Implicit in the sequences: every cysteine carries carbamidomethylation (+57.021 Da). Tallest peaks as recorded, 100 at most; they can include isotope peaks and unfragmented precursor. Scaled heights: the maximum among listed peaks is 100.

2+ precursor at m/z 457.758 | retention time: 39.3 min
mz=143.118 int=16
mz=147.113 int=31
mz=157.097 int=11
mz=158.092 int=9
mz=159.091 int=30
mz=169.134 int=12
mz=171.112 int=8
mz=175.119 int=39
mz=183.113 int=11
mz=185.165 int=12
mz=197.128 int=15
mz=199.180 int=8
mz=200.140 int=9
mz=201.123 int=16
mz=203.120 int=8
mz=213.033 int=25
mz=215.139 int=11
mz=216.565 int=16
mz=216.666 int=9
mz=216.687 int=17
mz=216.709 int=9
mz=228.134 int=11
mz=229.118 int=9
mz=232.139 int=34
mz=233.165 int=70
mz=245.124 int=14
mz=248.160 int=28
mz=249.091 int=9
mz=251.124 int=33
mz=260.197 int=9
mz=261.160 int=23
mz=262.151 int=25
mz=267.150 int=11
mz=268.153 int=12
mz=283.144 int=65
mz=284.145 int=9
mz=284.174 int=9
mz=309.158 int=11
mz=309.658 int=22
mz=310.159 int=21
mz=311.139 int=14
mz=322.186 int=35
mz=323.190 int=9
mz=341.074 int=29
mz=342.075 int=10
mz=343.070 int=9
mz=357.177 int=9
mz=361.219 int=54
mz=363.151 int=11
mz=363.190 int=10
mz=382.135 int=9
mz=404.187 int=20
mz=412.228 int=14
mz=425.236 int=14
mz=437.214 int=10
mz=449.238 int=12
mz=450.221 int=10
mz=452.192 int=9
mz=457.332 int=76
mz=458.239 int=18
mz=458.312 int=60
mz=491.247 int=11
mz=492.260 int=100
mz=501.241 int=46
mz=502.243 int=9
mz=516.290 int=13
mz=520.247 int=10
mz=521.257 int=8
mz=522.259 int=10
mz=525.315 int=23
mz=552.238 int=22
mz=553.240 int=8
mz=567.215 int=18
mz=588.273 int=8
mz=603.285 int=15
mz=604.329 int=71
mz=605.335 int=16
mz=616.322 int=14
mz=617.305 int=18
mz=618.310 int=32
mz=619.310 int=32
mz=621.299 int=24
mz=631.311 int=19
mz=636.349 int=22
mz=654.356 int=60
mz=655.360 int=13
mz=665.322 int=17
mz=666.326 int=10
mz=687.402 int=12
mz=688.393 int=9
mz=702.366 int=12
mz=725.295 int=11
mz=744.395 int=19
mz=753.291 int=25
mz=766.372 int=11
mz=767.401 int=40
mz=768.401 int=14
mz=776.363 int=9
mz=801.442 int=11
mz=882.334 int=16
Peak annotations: 147.113 is y1 | 284.174 is y2 | 412.228 is y4 | 525.315 is y5 | 654.356 is y6 | 261.160 is b2 | 636.349 is y6-H2O | 233.165 is a2 | 655.360 is y6 isotope
Putative peptide: FLEIGAHK - high
PTMs: none
Backbone bonds with an ion: 5 of 7
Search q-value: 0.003
Protein: 1-phosphatidylinositol 4,5-bisphosphate phosphodiesterase gamma (PLCG2, A0AAA9S613)
Residues: 242-249
Probably mixed in: ANHEDWEMVSR/3 at m/z 458.54, with 175.119 is y1 | 262.151 is y2 | 361.219 is y3 | 452.192 is b4 | 492.260 is y4 | 567.215 is b5 | 621.299 is y5 | 753.291 is b6 | 882.334 is b7

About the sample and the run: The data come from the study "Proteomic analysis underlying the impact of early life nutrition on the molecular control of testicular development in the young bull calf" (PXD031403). Taxon: Bos taurus. Sample conditions: material: testes parenchyma. Digest: trypsin. Fragmentation by HCD; spectra measured on Q Exactive.